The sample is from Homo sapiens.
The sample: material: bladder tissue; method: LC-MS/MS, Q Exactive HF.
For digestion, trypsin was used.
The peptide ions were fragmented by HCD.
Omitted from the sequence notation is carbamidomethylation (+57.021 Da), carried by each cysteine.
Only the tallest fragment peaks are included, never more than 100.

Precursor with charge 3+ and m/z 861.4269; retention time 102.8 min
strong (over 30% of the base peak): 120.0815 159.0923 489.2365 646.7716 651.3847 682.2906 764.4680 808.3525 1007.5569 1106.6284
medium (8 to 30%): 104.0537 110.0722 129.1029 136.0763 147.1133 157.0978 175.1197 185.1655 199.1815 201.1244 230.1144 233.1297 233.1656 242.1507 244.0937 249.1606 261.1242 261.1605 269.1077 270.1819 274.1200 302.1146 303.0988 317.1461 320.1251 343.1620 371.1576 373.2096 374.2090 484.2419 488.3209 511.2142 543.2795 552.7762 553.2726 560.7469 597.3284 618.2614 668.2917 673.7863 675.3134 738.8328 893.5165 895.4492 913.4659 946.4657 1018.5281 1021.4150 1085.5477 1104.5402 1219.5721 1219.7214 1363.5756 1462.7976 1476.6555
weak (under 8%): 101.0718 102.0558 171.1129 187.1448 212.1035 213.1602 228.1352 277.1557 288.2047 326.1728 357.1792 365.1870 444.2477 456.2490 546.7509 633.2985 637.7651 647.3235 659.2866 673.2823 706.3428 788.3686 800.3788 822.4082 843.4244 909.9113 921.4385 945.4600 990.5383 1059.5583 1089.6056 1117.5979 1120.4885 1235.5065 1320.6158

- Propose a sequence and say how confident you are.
  1. MHNLHGDSEVDGALVNELYSLLR: near certain, 99%

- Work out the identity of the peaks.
  y1 (175.1197), y2 (288.2047), y4 (488.3209), y5 (651.3847), y6 (764.4680), y7 (893.5165), y8 (1007.5569), y9 (1106.6284), y13 (1462.7976), b2 (269.1077), b5 (633.2985), b9 (1021.4150), b9++ (511.2142), b10 (1120.4885), b10++ (560.7469), b11 (1235.5065), b11++ (618.2614), b12++ (646.7716), b13 (1363.5756), b13++ (682.2906), b14 (1476.6555), b14++ (738.8328), b15++ (788.3686), b17++ (909.9113), y8-NH3 (990.5383), y9-NH3 (1089.6056), b12-H2O++ (637.7651), int LV-CO (185.1655), int SL (201.1244), int LV (213.1602), int NL (228.1352), int GAL (242.1507), int NE (244.0937), int LY-CO (249.1606), int LY (277.1557), int VNE (343.1620), int NEL (357.1792), int LVNE (456.2490), Imm-E (102.0558), Imm-M (104.0537), Imm-H (110.0722), Imm-Y (136.0763)

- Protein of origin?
  AP-4 complex subunit beta-1 (AP4B1, Q9Y6B7), residues 147 to 169.

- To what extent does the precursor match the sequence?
  Since the calculated m/z is 861.4271, the error works out to -0.2 ppm.

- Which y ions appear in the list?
  y1, y2, y4, y5, y6, y7, y8, y9 and y13.

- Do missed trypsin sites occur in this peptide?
  No missed cleavages.